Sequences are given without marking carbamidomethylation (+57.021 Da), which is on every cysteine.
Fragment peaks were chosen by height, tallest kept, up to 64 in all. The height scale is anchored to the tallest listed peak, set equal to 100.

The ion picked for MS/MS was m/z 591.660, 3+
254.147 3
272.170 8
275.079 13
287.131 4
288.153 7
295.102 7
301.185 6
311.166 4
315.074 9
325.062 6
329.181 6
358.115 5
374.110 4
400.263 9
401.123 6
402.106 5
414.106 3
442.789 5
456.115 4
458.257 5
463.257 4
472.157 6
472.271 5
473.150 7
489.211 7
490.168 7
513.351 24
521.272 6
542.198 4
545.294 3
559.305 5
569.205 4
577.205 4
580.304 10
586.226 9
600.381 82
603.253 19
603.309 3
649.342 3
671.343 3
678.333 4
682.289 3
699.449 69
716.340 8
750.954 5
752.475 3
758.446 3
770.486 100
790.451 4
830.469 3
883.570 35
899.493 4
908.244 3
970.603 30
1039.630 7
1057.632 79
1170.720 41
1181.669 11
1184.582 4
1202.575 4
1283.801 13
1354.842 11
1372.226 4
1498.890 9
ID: NCGSALISSLAVSLKPR, 99%
Modified residues: only the fixed ones
Elemental formula: C75H133N23O24S
Bond coverage: 13 of 16
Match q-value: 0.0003
Source protein: CWF19-like protein 1 (Cwf19l1, Q8CI33)
Protein positions: 175-191
Protein's organism: Mus musculus
Observed mass: 1771.958 Da
Matched peaks: y2 (272.170); y3 (400.263); y4 (513.351); y5 (600.381); y6 (699.449); y7 (770.486); y8 (883.570); y9 (970.603); y10 (1057.632); y11 (1170.720); y12 (1283.801); y13 (1354.842); y15 (1498.890); b2 (275.079); b5 (490.168); b6 (603.253); b7 (716.340); y7-18 (752.475); y10-18 (1039.630); b3-17 (315.074); b4-18 (401.123); b4-17 (402.106); b5-18 (472.157); b5-17 (473.150); b6-17 (586.226); internal ISS (288.153); internal GSAL (329.181)

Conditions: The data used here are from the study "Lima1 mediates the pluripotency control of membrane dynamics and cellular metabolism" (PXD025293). Taxonomy: Mus musculus. Sample details: treatment: proximity-dependent biotinylation of Lima1 interactors; extract: anti-biotin antibody enrichment of biotinylated peptides. The sample was digested using trypsin. Instrument used: timsTOF Pro. The software merged each recognised isotope cluster into one peak at charge 1.